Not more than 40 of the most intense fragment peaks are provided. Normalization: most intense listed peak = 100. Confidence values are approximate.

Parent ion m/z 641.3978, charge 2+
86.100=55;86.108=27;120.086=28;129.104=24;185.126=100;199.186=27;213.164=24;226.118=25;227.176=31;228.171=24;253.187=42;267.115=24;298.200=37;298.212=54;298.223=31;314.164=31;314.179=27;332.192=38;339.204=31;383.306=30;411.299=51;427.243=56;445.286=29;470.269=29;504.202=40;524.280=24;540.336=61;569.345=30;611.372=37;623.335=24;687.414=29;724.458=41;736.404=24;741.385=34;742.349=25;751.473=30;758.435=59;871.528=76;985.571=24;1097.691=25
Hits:
1) IALILAEILNKA: 0.90
Modifications: none | Formula: C60H108N14O16 | Calculated mass: 1280.8068 Da | Mass error: -20.1 ppm | Cleavages seen: 8 of 11 | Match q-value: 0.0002 | Protein match: L-seryl-tRNA(Sec) selenium transferase (selA, A0AAE7P966) | Organism: Helicobacter pylori
Fragment annotation: 332.192 = y3 | 445.286 = y4 | 687.414 = y6 | 758.435 = y7 | 871.528 = y8 | 1097.691 = y10 | 185.126 = b2 | 298.212 = b3 | 411.299 = b4 | 724.458 = b7 | 540.336 = y10-H2O²⁺

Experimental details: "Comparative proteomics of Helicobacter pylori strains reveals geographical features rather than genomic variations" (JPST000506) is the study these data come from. For digestion, trypsin was used.